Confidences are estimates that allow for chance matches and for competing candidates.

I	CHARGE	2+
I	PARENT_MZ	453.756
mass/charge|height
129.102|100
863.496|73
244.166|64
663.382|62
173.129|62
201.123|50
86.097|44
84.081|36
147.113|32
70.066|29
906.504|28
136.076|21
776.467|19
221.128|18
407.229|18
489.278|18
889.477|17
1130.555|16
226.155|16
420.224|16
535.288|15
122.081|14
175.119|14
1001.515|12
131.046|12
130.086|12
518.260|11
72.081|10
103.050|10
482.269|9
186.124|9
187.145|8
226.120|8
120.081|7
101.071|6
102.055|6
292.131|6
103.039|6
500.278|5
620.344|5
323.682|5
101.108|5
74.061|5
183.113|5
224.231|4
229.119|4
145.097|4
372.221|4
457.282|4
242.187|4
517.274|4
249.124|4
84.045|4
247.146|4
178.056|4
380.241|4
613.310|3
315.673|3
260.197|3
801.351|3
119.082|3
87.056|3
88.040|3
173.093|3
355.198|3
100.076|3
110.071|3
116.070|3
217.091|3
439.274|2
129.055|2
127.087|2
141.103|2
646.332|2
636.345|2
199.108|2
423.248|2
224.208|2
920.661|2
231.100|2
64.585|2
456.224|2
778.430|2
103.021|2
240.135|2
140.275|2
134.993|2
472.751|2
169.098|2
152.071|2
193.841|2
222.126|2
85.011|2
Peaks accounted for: y1+ (147.113), y2+ (244.166), y3+ (407.229), y4+ (535.288), y5+ (663.382), y6+ (776.467), b1+ (131.046), b3+ (372.221), b4+ (500.278), y1-H2O+ (129.102), y1-NH3+ (130.086), y2-H2O+ (226.155), y4-H2O+ (517.274), y4-NH3+ (518.260), y5-NH3++ (323.682), b2-H2O+ (226.120), b3-NH3+ (355.198), b4-H2O+ (482.269), a1+ (103.050), p+ (906.504), internal KQY (420.224), P immonium (70.066), Q-NH3 immonium (84.045), K-NH3 immonium (84.081), L/I immonium (86.097), Q immonium (101.071), K immonium (101.108), Y immonium (136.076)
Best candidate: [+43.0058]-SLKQYPK, fairly confident
Explained intensity: 55% | Cleavages seen: 6 of 6 | From protein: Plasma membrane ATPase 1 (PMA1, P05030) | Residues the ladder does not order: none

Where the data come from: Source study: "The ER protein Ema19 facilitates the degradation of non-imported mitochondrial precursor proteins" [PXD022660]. The study covers Chlamydomonas reinhardtii and Saccharomyces cerevisiae. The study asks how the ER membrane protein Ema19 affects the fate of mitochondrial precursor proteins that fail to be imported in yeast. The sample: material: cell lysate; medium: full medium with 2% glucose; extract: GFP-Trap co-immunoprecipitation, on-bead tryptic digest. Digested with trypsin. Data acquired on Q Exactive HF. The peak lists were processed by MaxQuant, which moves fragments of known charge to their 1+ m/z.